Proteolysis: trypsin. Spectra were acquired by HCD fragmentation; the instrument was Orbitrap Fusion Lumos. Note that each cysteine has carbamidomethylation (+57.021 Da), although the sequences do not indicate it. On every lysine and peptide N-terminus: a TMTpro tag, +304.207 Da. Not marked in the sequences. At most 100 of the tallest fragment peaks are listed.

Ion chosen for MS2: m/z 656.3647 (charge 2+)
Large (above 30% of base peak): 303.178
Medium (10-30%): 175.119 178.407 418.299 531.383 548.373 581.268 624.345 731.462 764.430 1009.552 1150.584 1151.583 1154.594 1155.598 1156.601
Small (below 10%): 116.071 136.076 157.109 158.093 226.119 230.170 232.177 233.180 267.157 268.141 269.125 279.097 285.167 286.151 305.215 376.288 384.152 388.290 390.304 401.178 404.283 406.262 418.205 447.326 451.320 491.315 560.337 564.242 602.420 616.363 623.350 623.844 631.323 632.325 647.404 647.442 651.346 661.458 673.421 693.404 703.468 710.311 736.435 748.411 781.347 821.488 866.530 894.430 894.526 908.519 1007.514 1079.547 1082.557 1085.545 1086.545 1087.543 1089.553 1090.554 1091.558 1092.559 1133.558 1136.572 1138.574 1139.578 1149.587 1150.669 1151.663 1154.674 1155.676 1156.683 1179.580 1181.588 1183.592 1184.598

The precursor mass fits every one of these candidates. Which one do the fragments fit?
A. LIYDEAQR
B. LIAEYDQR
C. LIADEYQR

Selected: B, LIAEYDQR.

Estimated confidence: confident
Peak labels:
mz,ion
136.076,imm. Y
157.109,y1-H2O
158.093,y1-NH3
175.119,y1
285.167,y2-H2O
286.151,y2-NH3
303.178,y2
305.215,intact tag
390.304,a1
401.178,y3-NH3
418.205,y3
418.299,b1
531.383,b2
564.242,y4-NH3
581.268,y4
602.420,b3
703.468,a4
710.311,y5
731.462,b4
781.347,y6
866.530,a5
894.430,y7
894.526,b5
1009.552,b6